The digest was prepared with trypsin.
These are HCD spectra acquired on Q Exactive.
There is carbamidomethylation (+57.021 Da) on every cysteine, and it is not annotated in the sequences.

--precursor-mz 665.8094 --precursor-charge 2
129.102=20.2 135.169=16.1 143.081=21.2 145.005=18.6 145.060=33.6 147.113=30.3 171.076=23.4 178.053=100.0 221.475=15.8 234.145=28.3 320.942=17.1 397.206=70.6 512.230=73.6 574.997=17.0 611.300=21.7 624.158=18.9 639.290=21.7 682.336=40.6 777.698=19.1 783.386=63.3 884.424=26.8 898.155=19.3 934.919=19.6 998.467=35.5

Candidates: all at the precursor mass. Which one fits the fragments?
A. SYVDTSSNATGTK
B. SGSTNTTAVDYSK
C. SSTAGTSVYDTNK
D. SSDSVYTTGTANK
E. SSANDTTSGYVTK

Which one? B, SGSTNTTAVDYSK. Totals of matched b and y ions: 1 for A, 10 for B, 1 for C, 1 for D and 1 for E.

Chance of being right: 0.99
Explained peaks: y1-H2O 129.102, b2 145.060, y1 147.113, y2 234.145, y3 397.206, y4 512.230, y5 611.300, y6 682.336, y7 783.386, y8 884.424, y9 998.467